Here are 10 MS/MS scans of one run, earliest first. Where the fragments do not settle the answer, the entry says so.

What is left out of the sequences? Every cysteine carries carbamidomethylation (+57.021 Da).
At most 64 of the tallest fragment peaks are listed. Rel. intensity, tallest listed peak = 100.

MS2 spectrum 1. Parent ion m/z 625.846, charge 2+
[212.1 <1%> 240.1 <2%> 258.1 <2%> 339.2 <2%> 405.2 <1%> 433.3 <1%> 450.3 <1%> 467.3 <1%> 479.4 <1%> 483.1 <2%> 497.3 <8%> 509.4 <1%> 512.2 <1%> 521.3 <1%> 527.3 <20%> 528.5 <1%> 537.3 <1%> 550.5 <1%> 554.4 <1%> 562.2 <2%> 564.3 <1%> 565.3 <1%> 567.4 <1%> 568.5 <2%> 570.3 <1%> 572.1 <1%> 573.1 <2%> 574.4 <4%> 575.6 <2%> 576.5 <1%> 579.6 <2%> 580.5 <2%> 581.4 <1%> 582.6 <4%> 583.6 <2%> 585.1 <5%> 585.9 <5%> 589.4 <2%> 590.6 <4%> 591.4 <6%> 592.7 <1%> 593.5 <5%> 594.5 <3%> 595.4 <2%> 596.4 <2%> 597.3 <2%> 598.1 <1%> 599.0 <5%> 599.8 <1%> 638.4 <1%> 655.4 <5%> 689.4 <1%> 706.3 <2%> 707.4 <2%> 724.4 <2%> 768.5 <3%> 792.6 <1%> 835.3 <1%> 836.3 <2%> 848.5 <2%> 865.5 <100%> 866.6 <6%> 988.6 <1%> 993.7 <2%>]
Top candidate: GT[+27.9949]AKPLQPSAPR [0.45] or [+27.9949]-GTAKPLQPSAPR [0.40]
Annotated peaks (first sequence): {"497.3": "y9 2+", "527.3": "y5", "528.5": "y5 iso1", "596.4": "b6", "655.4": "y6", "768.5": "y7", "865.5": "y8", "866.6": "y8 iso1"}

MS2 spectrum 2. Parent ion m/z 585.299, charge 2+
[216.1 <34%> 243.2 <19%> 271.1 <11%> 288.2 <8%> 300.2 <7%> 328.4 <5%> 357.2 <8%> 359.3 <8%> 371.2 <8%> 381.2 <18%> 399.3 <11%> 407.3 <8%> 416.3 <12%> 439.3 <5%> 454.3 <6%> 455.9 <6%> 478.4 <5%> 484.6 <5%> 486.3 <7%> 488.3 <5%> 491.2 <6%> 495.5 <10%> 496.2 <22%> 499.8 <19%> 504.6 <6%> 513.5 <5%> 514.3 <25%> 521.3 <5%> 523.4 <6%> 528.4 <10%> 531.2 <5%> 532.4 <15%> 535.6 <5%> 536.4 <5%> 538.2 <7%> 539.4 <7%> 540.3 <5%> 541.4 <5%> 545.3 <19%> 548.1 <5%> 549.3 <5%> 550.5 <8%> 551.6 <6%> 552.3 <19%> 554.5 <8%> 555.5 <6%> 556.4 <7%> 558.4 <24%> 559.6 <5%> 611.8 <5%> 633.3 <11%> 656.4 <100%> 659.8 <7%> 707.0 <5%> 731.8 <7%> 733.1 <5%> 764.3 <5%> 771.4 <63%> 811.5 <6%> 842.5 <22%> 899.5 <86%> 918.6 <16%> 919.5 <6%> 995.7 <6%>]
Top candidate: GGGVGADPAEALR [0.99]
Annotated peaks: {"243.2": "a4", "271.1": "b4", "288.2": "y2", "300.2": "a5", "359.3": "y3", "371.2": "a6", "381.2": "b6-H2O", "399.3": "b6", "488.3": "y4", "496.2": "b7-H2O", "499.8": "y10 2+", "514.3": "b7", "528.4": "y11 2+", "656.4": "y6", "771.4": "y7", "811.5": "b10", "842.5": "y8", "899.5": "y9", "995.7": "b12"}

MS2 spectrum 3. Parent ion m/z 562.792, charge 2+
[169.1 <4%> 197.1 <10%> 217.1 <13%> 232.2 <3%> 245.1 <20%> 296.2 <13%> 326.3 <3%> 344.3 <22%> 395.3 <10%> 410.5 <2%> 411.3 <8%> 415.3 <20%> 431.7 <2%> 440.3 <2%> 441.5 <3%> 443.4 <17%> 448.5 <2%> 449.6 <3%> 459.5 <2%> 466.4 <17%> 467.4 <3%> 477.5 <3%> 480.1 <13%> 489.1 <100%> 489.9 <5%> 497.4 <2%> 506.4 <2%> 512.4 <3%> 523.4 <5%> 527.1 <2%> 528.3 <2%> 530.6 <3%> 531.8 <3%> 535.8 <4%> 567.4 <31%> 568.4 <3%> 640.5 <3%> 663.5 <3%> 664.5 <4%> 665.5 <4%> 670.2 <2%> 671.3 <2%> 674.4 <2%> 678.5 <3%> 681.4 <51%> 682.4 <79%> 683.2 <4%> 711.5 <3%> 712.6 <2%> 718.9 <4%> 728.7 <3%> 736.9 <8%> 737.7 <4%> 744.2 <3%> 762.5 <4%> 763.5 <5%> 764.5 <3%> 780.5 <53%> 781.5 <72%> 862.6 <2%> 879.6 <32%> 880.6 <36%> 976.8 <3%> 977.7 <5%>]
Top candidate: FPVVN[+0.9840]TAYGR [0.95]
Annotated peaks: {"217.1": "a2", "232.2": "y2", "245.1": "b2", "326.3": "b3-H2O", "344.3": "b3", "395.3": "y3", "415.3": "a4", "443.4": "b4", "466.4": "y4", "467.4": "y4 iso1", "489.1": "y9 2+", "567.4": "y5", "568.4": "y5 iso1", "664.5": "y6-H2O", "682.4": "y6", "763.5": "y7-H2O", "781.5": "y7", "862.6": "y8-H2O", "880.6": "y8", "977.7": "y9"}

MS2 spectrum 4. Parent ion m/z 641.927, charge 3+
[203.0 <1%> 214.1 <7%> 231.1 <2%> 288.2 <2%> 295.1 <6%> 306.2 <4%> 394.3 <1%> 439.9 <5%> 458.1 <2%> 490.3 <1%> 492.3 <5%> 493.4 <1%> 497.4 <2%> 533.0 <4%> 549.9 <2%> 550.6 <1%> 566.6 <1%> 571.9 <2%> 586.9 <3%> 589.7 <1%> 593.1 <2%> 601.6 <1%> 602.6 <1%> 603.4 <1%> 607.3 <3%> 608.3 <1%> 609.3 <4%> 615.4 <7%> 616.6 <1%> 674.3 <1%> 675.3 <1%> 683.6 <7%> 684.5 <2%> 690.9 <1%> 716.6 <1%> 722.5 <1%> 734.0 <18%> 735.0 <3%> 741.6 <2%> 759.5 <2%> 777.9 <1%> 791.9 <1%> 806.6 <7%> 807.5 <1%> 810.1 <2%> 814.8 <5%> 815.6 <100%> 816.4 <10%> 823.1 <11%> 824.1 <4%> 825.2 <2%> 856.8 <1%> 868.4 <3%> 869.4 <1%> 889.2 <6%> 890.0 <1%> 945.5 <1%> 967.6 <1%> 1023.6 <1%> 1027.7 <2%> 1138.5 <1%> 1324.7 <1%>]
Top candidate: FM[+15.9949]YTDWADRDN[+0.9840]GEMR [0.98]
Annotated peaks: {"295.1": "b2", "306.2": "y2", "439.9": "y7 2+", "458.1": "b3", "492.3": "y4", "493.4": "y4 iso1", "497.4": "y8 2+", "533.0": "y9 2+", "607.3": "y5", "608.3": "y5 iso1", "683.6": "y11 2+", "734.0": "y12 2+", "815.6": "y13 2+", "889.2": "y14 2+"}

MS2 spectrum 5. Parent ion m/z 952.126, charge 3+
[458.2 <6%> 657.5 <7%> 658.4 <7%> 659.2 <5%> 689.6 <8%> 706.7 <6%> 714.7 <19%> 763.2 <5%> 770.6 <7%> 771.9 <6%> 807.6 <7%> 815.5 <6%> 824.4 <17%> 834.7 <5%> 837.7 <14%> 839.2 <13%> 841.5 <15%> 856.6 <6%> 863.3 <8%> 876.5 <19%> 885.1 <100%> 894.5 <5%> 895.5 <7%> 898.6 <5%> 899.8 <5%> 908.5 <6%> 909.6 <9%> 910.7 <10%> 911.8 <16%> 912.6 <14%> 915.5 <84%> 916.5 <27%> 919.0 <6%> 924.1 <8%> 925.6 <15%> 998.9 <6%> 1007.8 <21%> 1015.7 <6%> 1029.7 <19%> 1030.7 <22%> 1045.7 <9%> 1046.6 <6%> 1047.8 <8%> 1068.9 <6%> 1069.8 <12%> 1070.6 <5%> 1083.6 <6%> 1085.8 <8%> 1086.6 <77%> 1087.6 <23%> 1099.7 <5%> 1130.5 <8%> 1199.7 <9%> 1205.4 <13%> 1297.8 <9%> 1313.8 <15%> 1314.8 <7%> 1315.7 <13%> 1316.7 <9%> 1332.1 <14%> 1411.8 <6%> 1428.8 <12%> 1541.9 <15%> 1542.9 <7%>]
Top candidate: not identified

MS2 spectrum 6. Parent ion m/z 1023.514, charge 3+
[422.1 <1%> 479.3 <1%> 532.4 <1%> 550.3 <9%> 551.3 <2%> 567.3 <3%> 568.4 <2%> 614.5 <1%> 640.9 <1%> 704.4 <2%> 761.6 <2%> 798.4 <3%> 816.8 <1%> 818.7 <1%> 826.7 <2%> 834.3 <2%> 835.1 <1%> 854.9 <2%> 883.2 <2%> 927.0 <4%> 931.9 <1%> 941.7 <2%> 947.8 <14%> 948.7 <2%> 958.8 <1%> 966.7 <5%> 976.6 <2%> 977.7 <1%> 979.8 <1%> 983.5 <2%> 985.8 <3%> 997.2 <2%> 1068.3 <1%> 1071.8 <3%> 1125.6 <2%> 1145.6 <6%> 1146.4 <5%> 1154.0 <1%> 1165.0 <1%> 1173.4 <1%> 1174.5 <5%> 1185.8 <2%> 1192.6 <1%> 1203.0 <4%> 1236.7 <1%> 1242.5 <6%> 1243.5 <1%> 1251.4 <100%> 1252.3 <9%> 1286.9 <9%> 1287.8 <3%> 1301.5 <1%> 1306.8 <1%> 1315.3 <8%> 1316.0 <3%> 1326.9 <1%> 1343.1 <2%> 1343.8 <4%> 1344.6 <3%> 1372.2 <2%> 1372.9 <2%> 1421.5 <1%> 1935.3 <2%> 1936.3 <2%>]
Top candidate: GGGGPGGGAPGGPGLGLGSLGEERFPVVN[+0.9840]TAYGR [0.80]
Annotated peaks: {"550.3": "b9-H2O or y5-NH3", "567.3": "y5", "704.4": "b11-H2O", "798.4": "y14 2+", "854.9": "y15 2+", "927.0": "y17 2+", "947.8": "y30 3+", "966.7": "y31 3+", "985.8": "y32 3+", "1145.6": "y22 2+", "1174.5": "y23 2+", "1203.0": "y24 2+", "1251.4": "y25 2+", "1286.9": "y26 2+", "1315.3": "y27 2+", "1343.8": "y28 2+", "1372.2": "y29 2+"}

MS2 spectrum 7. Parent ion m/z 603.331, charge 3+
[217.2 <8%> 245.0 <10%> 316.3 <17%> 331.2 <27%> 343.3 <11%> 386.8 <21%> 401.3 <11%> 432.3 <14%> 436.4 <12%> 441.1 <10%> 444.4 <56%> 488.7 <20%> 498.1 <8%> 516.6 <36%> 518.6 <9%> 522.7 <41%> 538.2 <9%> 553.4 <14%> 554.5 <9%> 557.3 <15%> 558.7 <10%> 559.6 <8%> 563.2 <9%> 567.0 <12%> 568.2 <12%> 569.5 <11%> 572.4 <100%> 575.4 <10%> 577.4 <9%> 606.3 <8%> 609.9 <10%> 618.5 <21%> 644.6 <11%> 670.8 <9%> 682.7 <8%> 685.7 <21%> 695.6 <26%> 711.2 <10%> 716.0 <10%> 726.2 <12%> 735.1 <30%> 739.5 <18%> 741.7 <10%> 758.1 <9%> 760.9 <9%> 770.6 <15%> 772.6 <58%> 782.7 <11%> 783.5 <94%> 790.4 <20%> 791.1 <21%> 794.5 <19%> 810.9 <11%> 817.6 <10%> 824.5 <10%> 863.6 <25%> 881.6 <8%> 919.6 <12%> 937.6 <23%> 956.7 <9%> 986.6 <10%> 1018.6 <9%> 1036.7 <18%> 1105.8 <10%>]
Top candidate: ELPPEEELVSLQLK[+27.9949]R [0.90]
Annotated peaks: {"331.2": "y2", "436.4": "y7 2+", "444.4": "y3", "522.7": "y13 3+", "572.4": "y4", "685.7": "y5", "695.6": "b6", "735.1": "y12 2+", "739.5": "b13 2+", "772.6": "y6", "783.5": "y13 2+", "817.6": "b14 2+", "824.5": "b7", "937.6": "b8", "1036.7": "b9"}

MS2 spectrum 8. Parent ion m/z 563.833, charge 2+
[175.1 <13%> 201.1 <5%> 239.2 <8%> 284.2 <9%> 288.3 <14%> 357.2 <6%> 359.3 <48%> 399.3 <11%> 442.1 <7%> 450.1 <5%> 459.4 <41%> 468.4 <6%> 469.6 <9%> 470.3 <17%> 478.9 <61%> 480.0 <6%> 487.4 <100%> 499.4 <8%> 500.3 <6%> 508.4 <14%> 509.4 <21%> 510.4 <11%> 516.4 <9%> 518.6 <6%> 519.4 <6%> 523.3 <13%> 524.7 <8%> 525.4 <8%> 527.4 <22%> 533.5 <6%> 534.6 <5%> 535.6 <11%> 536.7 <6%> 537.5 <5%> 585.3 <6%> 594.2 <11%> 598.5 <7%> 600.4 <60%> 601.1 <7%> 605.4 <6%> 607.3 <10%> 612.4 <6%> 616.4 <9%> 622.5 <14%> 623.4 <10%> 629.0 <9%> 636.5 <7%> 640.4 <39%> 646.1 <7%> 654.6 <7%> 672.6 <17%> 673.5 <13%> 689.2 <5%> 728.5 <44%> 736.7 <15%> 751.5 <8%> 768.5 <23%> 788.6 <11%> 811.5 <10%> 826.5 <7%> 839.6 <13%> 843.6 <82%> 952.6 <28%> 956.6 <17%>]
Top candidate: GLLDQIQALR [0.99]
Annotated peaks: {"175.1": "y1", "284.2": "b3", "288.3": "y2", "359.3": "y3", "399.3": "b4", "470.3": "y4-NH3", "478.9": "y8 2+", "487.4": "y4", "499.4": "a5", "509.4": "b5-H2O", "527.4": "b5", "535.6": "y9 2+", "600.4": "y5", "622.5": "b6-H2O", "640.4": "b6", "728.5": "y6", "751.5": "b7-NH3", "768.5": "b7", "826.5": "y7-NH3", "839.6": "b8", "843.6": "y7", "952.6": "b9", "956.6": "y8"}

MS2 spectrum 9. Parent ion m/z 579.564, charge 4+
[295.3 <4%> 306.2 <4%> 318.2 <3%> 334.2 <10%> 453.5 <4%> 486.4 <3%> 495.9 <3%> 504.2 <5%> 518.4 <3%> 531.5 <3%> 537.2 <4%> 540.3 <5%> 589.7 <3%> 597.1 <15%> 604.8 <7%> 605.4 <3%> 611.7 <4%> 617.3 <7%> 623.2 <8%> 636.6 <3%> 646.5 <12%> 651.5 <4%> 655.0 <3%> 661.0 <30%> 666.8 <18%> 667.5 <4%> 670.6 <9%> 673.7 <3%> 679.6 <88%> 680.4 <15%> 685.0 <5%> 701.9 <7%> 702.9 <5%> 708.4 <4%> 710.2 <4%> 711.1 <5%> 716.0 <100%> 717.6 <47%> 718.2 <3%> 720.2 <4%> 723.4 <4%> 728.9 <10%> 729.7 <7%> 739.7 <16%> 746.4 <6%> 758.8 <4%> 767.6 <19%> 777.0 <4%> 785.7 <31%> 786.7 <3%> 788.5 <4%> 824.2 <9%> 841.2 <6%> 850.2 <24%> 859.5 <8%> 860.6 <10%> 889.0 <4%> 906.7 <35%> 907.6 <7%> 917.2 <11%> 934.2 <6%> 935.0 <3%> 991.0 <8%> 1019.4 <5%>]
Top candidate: VAFWLELVPHLHNLHTELF [0.99]
Annotated peaks: {"318.2": "b3", "504.2": "b4", "597.1": "b10 2+", "617.3": "b5", "646.5": "y5", "666.8": "y16 3+", "670.6": "y11-H2O 2+", "679.6": "y11 2+", "716.0": "y17 3+", "717.6": "b18 3+", "728.9": "y12 2+", "739.7": "y18 3+", "746.4": "b6", "785.7": "y13 2+", "850.2": "y14 2+", "859.5": "b7", "906.7": "y15 2+"}

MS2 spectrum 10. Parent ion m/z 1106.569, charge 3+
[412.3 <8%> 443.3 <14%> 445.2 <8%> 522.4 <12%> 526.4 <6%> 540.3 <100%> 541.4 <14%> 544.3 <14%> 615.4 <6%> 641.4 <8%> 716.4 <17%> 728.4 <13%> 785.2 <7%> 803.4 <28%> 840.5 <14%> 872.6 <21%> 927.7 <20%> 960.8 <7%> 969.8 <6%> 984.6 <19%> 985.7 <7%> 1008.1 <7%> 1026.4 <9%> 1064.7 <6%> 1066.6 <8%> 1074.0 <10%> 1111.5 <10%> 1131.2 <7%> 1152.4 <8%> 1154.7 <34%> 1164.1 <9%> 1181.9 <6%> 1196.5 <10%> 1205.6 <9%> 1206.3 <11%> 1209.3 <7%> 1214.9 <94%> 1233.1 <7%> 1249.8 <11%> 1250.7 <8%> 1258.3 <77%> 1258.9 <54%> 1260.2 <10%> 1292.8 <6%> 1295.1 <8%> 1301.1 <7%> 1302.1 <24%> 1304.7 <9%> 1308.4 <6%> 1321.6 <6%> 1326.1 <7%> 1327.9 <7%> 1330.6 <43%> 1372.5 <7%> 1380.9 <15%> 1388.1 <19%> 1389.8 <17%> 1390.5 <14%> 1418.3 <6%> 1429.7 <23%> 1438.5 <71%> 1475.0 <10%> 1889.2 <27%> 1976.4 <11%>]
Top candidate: [+27.9949]-STLITDGSSPINLFSTAFGLLGLGSDGQPPAQK [0.35]
Annotated peaks: {"443.3": "y4 or b4", "522.4": "y5-H2O", "526.4": "b5-H2O", "540.3": "y5", "541.4": "y5 iso1", "544.3": "b5", "641.4": "b6-H2O", "716.4": "b7", "803.4": "b8", "840.5": "y8", "927.7": "y9", "969.8": "b19 2+", "984.6": "y10", "985.7": "y10 iso1", "1026.4": "b20 2+", "1111.5": "b22 2+", "1154.7": "y12", "1196.5": "b24 2+", "1214.9": "y24 2+", "1258.3": "y25 2+", "1292.8": "y26-H2O 2+", "1302.1": "y26 2+", "1327.9": "b13", "1330.6": "y27 2+", "1380.9": "y14", "1388.1": "y28 2+", "1389.8": "b28 2+", "1438.5": "y29 2+ or b29 2+"}

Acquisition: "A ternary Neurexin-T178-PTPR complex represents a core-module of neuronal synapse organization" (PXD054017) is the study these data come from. The study covers Mus musculus and Rattus norvegicus. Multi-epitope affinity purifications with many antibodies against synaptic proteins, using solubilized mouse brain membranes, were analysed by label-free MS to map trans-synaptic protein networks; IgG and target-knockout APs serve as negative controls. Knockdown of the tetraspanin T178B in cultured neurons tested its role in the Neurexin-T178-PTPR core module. The sample: material: brain membrane fraction; treatment: affinity purification with anti-NLGN2; method: Orbitrap Elite, CID top10. Proteolytic enzyme: trypsin. Expect fragment mass errors of up to 0.5 m/z.